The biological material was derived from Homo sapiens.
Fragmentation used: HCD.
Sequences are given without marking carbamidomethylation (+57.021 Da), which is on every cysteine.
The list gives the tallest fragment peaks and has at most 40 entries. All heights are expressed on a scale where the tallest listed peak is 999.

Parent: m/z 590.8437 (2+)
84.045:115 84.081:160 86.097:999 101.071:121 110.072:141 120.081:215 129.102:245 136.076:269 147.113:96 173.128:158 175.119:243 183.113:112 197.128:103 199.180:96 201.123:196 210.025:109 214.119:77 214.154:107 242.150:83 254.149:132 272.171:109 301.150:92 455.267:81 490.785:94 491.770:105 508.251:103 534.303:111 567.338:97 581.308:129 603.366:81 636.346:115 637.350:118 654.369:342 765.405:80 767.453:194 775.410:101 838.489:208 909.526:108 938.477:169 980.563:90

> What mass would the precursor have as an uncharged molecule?
By the relation M = (m/z − 1.00728) × 2, M is 1179.673 Da.

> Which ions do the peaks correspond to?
{"86.097": "Imm-L/I", "110.072": "Imm-H", "173.128": "a2", "175.119": "y1", "183.113": "b2-H2O", "201.123": "b2", "214.119": "int. AAA", "254.149": "b3-H2O", "301.150": "int. SAAA", "455.267": "y9²⁺", "490.785": "y10²⁺", "534.303": "y11²⁺", "567.338": "y5", "654.369": "y6", "767.453": "y7", "838.489": "y8", "909.526": "y9", "980.563": "y10"}

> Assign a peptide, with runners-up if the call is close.
LSAAAISHAIAR (confidence 0.99)